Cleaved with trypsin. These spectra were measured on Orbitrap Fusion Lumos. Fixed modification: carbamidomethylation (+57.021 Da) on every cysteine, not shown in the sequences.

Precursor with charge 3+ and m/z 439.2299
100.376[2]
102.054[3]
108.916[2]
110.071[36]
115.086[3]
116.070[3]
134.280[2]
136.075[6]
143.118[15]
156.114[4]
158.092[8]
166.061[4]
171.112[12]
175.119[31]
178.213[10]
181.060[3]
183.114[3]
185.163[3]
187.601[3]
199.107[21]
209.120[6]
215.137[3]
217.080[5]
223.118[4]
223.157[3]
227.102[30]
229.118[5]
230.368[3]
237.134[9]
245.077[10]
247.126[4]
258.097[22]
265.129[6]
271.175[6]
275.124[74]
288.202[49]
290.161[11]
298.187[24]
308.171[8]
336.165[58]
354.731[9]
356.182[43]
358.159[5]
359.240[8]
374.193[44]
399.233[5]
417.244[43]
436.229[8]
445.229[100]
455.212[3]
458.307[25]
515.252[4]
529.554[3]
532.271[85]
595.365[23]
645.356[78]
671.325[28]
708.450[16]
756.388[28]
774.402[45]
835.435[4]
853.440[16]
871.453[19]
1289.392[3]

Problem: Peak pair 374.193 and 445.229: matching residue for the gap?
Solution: Taking the difference yields 71.036, in agreement with alanine (A), residue mass 71.037.

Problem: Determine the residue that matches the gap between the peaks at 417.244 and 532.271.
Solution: Subtraction gives 115.027, which matches the residue mass of aspartate (D) (115.027).

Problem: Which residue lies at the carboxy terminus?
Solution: R = arginine.

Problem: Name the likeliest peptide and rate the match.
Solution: HHVAPELDELR
Certainty: very strong

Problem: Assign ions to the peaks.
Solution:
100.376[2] n/a
102.054[3] imm E
108.916[2] n/a
110.071[36] imm H
115.086[3] n/a
116.070[3] n/a
134.280[2] n/a
136.075[6] n/a
143.118[15] int. VA-CO
156.114[4] n/a
158.092[8] y1-NH3
166.061[4] n/a
171.112[12] int. VA
175.119[31] y1
178.213[10] n/a
181.060[3] n/a
183.114[3] n/a
185.163[3] n/a
187.601[3] b3(2+)
199.107[21] int. PE-CO
209.120[6] n/a
215.137[3] n/a
217.080[5] int. DE-CO
223.118[4] b4(2+)
223.157[3] n/a
227.102[30] int. PE
229.118[5] int. LD
230.368[3] n/a
237.134[9] int. HV
245.077[10] int. DE
247.126[4] a2
258.097[22] n/a
265.129[6] n/a
271.175[6] y2-NH3
275.124[74] b2
288.202[49] y2
290.161[11] n/a
298.187[24] n/a
308.171[8] int. HVA
336.165[58] b6(2+)
354.731[9] n/a
356.182[43] b3-H2O
358.159[5] int. ELD
359.240[8] n/a
374.193[44] b3
399.233[5] y3-H2O
417.244[43] y3
436.229[8] y7(2+)
445.229[100] b4
455.212[3] int. PELD
458.307[25] n/a
515.252[4] n/a
529.554[3] n/a
532.271[85] y4
595.365[23] n/a
645.356[78] y5
671.325[28] b6
708.450[16] n/a
756.388[28] y6-H2O
774.402[45] y6
835.435[4] n/a
853.440[16] y7-H2O
871.453[19] y7
1289.392[3] n/a